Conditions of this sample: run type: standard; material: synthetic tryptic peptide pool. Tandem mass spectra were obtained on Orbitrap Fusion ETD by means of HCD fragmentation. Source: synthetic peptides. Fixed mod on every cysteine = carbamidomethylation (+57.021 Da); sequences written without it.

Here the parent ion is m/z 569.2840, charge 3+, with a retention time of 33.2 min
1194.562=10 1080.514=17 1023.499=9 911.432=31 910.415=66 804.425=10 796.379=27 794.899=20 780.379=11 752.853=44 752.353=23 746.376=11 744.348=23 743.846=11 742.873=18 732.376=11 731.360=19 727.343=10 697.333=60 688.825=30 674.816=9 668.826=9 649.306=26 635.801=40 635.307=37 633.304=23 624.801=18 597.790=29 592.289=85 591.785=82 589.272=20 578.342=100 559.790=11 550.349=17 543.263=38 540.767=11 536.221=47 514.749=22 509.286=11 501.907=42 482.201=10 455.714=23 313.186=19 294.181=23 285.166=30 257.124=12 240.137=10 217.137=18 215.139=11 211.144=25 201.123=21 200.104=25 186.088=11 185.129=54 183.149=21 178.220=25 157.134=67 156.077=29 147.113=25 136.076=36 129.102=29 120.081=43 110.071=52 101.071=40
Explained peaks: 156.077 [y1 +H] | 536.221 [y4 +HEN] | 649.306 [y5 +L] | 796.379 [y6 +F] | 910.415 [y7 +N] | 455.714 [y7²⁺] | 1023.499 [y8 +I] | 1080.514 [y9 +G] | 540.767 [y9²⁺] | 1194.562 [y10 +N] | 597.790 [y10²⁺] | 633.304 [y11²⁺ +A] | 668.826 [y12²⁺ +A] | 697.333 [y13²⁺ +G] | 185.129 [b2 +IA] | 313.186 [b3 +Q] | 589.272 [y10-NH3²⁺] | 688.825 [y13-NH3²⁺] | 752.353 [y14-H2O²⁺] | 752.853 [y14-NH3²⁺] | 157.134 [a2] | 186.088 [internal-QG] | 200.104 [internal-AQ] | 257.124 [internal-AQG] | 101.071 [immonium Q] | 110.071 [immonium H] | 120.081 [immonium F] | 911.432 [y7+i]
Best candidate: IAQGAANGINFLHENH
Probability correct: 99%
Modified residues: none | Mass error: -1.8 ppm | Bond coverage: 12 of 15 | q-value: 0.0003 | Measured neutral mass: 1704.830 Da | Termini: one end was not made by the enzyme